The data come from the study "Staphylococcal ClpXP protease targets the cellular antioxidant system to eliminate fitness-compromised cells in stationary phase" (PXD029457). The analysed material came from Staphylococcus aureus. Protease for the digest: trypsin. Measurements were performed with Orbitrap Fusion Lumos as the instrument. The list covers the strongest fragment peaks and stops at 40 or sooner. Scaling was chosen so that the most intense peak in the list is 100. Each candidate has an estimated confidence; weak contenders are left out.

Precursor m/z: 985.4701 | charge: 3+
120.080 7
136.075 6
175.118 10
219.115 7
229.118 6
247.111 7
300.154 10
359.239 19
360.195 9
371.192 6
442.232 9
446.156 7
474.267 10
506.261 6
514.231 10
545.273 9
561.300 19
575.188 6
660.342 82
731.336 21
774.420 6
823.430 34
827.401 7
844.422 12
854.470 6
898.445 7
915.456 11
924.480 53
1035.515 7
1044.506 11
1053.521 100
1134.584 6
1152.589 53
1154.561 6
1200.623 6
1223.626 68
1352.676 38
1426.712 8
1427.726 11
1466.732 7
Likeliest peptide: M(+15.99)VINAADLAESQDDLEAVETYVSDALR (confident)
Modifications: oxidation on M1
Formula: C124H200N32O49S
Error: +0.7 ppm
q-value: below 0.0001
Precursor neutral mass: 2953.388 Da
Order taken from the database: M1-V2, N4-A5, A6-D7, S11-L15, Y21-V22, A25-L26
Explained peaks: 175.118 -> y1; 359.239 -> y3; 474.267 -> y4; 561.300 -> y5; 823.430 -> y7; 924.480 -> y8; 1053.521 -> y9; 1152.589 -> y10; 1223.626 -> y11; 1352.676 -> y12; 247.111 -> b2; 360.195 -> b3; 545.273 -> b5; 731.336 -> b7; 844.422 -> b8; 915.456 -> b9; 1044.506 -> b10; 1035.515 -> y9-18; 1134.584 -> y10-18; 827.401 -> b8-17; 219.115 -> a2; 229.118 -> int(DL); 300.154 -> int(ADL); 371.192 -> int(AADL); 136.075 -> immonium Y